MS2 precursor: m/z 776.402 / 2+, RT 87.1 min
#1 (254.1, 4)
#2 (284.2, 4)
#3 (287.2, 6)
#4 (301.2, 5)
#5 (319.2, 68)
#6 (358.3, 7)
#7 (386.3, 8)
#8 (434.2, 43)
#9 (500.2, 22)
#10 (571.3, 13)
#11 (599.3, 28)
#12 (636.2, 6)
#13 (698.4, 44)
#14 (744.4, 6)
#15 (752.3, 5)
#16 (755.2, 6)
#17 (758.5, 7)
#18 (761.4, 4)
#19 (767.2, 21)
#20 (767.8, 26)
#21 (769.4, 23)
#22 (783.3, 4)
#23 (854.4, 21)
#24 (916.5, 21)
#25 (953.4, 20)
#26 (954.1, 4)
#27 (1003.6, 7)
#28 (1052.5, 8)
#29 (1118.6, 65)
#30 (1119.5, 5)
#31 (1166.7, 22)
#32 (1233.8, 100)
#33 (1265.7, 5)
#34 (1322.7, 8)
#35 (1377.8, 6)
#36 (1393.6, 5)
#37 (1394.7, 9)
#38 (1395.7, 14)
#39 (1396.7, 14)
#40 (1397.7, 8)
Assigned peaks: [(319.2, "y3"), (434.2, "y4"), (636.2, "y6"), (783.3, "y7"), (854.4, "y8"), (953.4, "y9"), (1052.5, "y10"), (1166.7, "y11"), (1265.7, "y12"), (287.2, "b1"), (386.3, "b2"), (500.2, "b3"), (599.3, "b4"), (698.4, "b5"), (769.4, "b6"), (916.5, "b7"), (1003.6, "b8"), (1118.6, "b9"), (1233.8, "b10"), (1377.8, "b12"), (301.2, "y3-H2O"), (752.3, "b6-NH3"), (358.3, "a2"), (571.3, "a4"), (767.2, "parent-H2O(2+)"), (1119.5, "b9 iso1")]
Assignment: [TMT6plex]-GVNVVAFSDDGSR (99%)
Elemental formula: C63[13C]4H107N18[15N]O23
Intensity explained: 83%
Bonds covered: 11 of 12
From protein: Microtubule-associated protein (PAPYR_3485, A0ABQ8USV7)
Protein positions: 279-291
Protein's organism: Paratrimastix pyriformis

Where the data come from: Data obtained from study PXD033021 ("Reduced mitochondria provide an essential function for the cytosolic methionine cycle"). This one is from Paratrimastix pyriformis. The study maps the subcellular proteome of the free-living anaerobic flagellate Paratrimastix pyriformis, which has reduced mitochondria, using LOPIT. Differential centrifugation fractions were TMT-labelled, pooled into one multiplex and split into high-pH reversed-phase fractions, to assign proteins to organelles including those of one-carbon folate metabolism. Experimental condition: material: cells; tmt channels: differential centrifugation subcellular fractions (LOPIT). Peptides were generated by digestion with trypsin. MS instrument: Orbitrap Fusion | fragmentation: CID. Fragment tolerance: 0.5 m/z.